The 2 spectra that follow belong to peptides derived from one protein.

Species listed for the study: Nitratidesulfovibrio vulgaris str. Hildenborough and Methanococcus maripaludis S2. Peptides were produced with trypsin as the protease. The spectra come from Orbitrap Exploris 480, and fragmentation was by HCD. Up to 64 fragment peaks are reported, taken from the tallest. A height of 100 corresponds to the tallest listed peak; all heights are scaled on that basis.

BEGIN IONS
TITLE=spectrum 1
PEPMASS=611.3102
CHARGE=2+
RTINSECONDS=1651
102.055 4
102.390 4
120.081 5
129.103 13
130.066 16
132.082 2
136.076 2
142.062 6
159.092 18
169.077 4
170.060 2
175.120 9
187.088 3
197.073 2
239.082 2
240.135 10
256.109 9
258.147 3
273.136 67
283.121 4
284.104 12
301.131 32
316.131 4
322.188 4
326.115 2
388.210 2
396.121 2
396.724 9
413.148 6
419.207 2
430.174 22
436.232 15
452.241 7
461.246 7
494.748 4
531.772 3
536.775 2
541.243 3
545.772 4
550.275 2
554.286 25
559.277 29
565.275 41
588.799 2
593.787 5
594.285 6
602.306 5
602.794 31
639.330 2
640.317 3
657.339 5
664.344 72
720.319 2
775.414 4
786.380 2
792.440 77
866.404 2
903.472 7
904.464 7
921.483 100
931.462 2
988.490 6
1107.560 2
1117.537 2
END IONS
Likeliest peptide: NWEKVENFR
Estimated confidence: 99%
Peak labels:
102.055 → imm. E
120.081 → imm. F
159.092 → imm. W
175.120 → y1
240.135 → internal EK-H2O
258.147 → internal EK
273.136 → a2
283.121 → b2-H2O
284.104 → b2-NH3
301.131 → b2
316.131 → internal WE
322.188 → y2
388.210 → y6-NH3++
396.724 → y6++
413.148 → b3-NH3
419.207 → y3-NH3
430.174 → b3
436.232 → y3
452.241 → y7-H2O++
461.246 → y7++
541.243 → b4-NH3
545.772 → y8-NH3++
554.286 → y8++
565.275 → y4
602.306 → prec-H2O++
602.794 → prec-NH3++
639.330 → b5-H2O
640.317 → b5-NH3
657.339 → b5
664.344 → y5
775.414 → y6-NH3
786.380 → b6
792.440 → y6
903.472 → y7-H2O
904.464 → y7-NH3
921.483 → y7
1107.560 → y8

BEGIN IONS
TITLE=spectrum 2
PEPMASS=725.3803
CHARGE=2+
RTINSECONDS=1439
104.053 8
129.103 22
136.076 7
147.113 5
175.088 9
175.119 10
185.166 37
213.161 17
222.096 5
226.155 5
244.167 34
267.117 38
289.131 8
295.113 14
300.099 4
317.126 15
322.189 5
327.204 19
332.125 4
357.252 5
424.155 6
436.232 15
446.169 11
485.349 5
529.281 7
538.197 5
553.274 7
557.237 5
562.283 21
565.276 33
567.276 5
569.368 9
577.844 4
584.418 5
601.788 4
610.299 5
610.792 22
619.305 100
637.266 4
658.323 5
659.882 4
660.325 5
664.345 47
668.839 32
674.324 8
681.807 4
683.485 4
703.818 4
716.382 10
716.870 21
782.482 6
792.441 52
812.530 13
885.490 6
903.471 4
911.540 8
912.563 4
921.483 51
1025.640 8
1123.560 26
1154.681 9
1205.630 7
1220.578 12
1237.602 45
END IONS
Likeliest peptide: LVNW[+15.9949]EKVENFR
Estimated confidence: 90%
Peak labels:
175.119 → y1
185.166 → a2
213.161 → b2
289.131 → internal NW[+15.9949]-CO
317.126 → internal NW[+15.9949]
322.189 → y2
327.204 → b3
332.125 → internal W[+15.9949]E
436.232 → y3
446.169 → internal NW[+15.9949]E
529.281 → b4
553.274 → y8-H2O++
562.283 → y8++
565.276 → y4
610.299 → y9-H2O++
610.792 → y9-NH3++
619.305 → y9++
658.323 → b5
660.325 → y10-NH3++
664.345 → y5
668.839 → y10++
716.382 → prec-H2O++
716.870 → prec-NH3++
792.441 → y6
885.490 → b7
903.471 → y7-H2O
921.483 → y7
1123.560 → y8
1220.578 → y9-NH3
1237.602 → y9

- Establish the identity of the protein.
  Pyruvate:ferredoxin oxidoreductase (poR, Q726T1, Nitratidesulfovibrio vulgaris).

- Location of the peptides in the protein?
  LVNWEKVENFR (194-204), NWEKVENFR (196-204).

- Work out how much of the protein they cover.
  Sequence coverage: 11/1215 residues, 1%.